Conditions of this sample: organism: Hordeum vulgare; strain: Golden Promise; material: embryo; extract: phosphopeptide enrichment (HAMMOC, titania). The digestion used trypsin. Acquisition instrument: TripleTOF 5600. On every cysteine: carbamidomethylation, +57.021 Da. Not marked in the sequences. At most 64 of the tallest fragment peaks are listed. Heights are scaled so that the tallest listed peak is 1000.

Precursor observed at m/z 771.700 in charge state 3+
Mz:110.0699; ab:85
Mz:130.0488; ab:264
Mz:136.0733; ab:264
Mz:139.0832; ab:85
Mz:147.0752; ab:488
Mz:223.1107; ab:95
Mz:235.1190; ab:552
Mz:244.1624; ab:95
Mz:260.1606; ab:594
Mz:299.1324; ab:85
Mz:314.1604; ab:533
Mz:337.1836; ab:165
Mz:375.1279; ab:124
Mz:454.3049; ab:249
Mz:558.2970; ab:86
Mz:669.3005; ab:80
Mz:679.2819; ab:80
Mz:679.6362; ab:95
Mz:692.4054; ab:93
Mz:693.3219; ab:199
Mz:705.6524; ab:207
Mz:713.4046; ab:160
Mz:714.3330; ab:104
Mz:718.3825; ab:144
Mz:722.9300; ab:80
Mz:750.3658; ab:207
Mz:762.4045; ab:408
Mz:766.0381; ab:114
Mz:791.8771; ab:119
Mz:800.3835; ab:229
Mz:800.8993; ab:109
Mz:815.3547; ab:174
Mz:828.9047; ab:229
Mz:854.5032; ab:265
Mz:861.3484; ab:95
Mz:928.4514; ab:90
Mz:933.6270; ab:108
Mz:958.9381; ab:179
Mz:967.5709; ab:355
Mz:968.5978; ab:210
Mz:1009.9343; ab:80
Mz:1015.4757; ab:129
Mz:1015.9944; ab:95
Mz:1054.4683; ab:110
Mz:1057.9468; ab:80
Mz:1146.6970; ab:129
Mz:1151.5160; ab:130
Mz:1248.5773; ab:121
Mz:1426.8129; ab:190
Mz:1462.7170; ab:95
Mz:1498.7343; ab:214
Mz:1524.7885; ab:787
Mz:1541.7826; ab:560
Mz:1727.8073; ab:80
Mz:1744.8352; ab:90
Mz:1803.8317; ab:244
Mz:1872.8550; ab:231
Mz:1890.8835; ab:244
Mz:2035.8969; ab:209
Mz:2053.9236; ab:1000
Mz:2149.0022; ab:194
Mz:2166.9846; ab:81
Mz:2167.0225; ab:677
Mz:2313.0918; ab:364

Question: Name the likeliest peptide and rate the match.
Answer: HPPPPSTGDRDLDITGM(+15.99)SYIQ, 99%

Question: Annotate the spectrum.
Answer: {"147.0752": "y1", "260.1606": "y2", "815.3547": "y7", "928.4514": "y8", "714.3330": "y12 2+", "235.1190": "b2", "693.3219": "b13 2+", "1498.7343": "b14", "800.3835": "b15 2+", "828.9047": "b16 2+", "1803.8317": "b17", "1890.8835": "b18", "2053.9236": "b19", "2167.0225": "b20", "130.0488": "y1-NH3", "314.1604": "b3-H2O", "791.8771": "b15-NH3 2+", "1872.8550": "b18-H2O", "2035.8969": "b19-H2O", "2149.0022": "b20-H2O", "750.3658": "precursor-CH4SO 3+", "766.0381": "precursor-NH3 3+", "2313.0918": "precursor", "110.0699": "imm(H)", "136.0733": "imm(Y)"}

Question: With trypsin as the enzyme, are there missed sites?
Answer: Missed after R10; count 1.

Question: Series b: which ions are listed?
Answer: b2, b13, b14, b15, b16, b17, b18, b19 and b20.